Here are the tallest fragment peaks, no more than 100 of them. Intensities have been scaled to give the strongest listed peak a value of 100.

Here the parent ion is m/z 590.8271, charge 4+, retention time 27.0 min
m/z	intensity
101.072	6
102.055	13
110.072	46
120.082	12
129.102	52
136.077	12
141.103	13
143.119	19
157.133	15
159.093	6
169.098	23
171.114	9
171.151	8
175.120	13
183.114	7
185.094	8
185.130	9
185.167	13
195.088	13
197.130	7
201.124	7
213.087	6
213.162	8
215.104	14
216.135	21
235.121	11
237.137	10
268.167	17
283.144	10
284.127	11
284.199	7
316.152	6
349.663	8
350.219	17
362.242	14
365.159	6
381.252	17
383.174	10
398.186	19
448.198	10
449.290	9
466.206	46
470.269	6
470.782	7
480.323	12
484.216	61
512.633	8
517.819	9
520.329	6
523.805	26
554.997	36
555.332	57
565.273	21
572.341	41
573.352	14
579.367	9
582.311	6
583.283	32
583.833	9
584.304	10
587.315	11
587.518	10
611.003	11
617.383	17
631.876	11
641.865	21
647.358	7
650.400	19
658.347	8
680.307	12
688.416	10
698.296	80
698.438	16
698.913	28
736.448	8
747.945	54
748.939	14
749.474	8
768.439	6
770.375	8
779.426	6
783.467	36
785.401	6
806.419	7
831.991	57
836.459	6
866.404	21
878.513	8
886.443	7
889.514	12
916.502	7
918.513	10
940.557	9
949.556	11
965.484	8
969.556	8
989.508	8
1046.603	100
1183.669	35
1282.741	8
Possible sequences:
1) HGSTTVDPAVLVHPAEVALYK(+27.99)K (leaning)
Measured neutral mass: 2359.279 Da
Assigned peaks: y4 (579.37) | y5 (650.40) | y6 (749.47) | y7 (878.51) | y8 (949.56) | y9 (1046.60) | y9++ (523.81) | y10 (1183.67) | y11 (1282.74) | y11++ (641.87) | y13++ (747.95) | y14++ (783.47) | y15++ (831.99) | y15+++ (555.00) | y16++ (889.51) | b2 (195.09) | b4 (383.17) | b5 (484.22) | b6 (583.28) | b7++ (349.66) | b8++ (398.19) | b9 (866.40) | b10 (965.48) | b16++ (806.42) | y1-H2O (129.10) | b4-H2O (365.16) | b5-H2O (466.21) | b6-H2O (565.27) | b6-H2O++ (283.14) | b7-H2O (680.31) | internal-PA-CO (141.10) | internal-AV-CO (143.12) | internal-AL-CO (157.13) | internal-PA (169.10) | internal-AV (171.11) | internal-TV-H2O (183.11) | internal-AL (185.13) | internal-VL-CO (185.17) | internal-TV (201.12) | internal-VL (213.16) | internal-VD (215.10) | internal-HP (235.12) | internal-VH (237.14) | internal-PAV (268.17) | internal-DPA (284.13) | internal-AVL (284.20) | internal-TVD (316.15) | internal-PAVL (381.25) | internal-VLVH (449.29) | internal-PAVLV (480.32) | internal-PAVLVH (617.38) | immonium E (102.06) | immonium H (110.07) | immonium Y (136.08) | y15+++ isotope (555.33)

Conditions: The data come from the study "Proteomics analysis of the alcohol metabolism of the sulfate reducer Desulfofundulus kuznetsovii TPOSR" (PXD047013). The sample material stems from Desulfofundulus sp. TPOSR. Sample details: strain: TPOSR (DSM 110707); genome: GCF_011393055.1; material: cells; treatment: lactate (20 mM) as electron donor; time: mid-exponential phase. Proteins were digested with trypsin. For these measurements the instrument was Orbitrap Exploris 480 and fragmentation was done by HCD.